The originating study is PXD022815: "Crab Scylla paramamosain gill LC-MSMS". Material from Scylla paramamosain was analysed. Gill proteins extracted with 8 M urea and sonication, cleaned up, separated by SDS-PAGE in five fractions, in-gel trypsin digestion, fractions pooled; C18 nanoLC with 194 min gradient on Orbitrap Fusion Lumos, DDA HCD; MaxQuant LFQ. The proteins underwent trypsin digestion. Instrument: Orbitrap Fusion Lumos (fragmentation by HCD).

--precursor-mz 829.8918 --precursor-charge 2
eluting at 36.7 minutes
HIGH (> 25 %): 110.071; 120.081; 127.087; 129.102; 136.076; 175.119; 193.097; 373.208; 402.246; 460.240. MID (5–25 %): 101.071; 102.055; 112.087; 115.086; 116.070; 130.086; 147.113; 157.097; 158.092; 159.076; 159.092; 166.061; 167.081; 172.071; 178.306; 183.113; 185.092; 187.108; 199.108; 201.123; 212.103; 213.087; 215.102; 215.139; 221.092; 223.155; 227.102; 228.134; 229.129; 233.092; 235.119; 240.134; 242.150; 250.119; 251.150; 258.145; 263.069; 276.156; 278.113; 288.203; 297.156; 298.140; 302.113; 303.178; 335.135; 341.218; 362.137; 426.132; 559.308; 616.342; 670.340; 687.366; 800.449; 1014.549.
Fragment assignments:
ion	m/z
y1 +K	147.113
y2 +E	276.156
y3 +P	373.208
y4 +S	460.240
y5 +V	559.308
y6 +Q	687.366
y7 +I	800.449
y9 +DV	1014.549
b2 +GY	221.092
b3 +N	335.135
y1-H2O	129.102
y1-NH3	130.086
y2-H2O	258.145
y6-NH3	670.340
a2	193.097
VIQ internal	341.218
M(+15.99)DV internal	362.137
YM(+15.99)D internal	426.132
imm. Q	101.071
imm. E	102.055
imm. Y	136.076
Match: GYNYM(+15.99)DVIQVSPEK - 0.99
Chemical formula: C73H111N17O25S; Theoretical neutral mass: 1657.7658 Da; Mass error: +2.0 ppm; Explained intensity: 42%; Protein match: Acireductone dioxygenase (O3P69_000518, A0AAW0UTM3); Location: 116-129; Protein's organism: Scylla paramamosain; Observed mass: 1657.769 Da; Order not fixed by the main ion series: G1-Y2, Y4-M5, D6-V7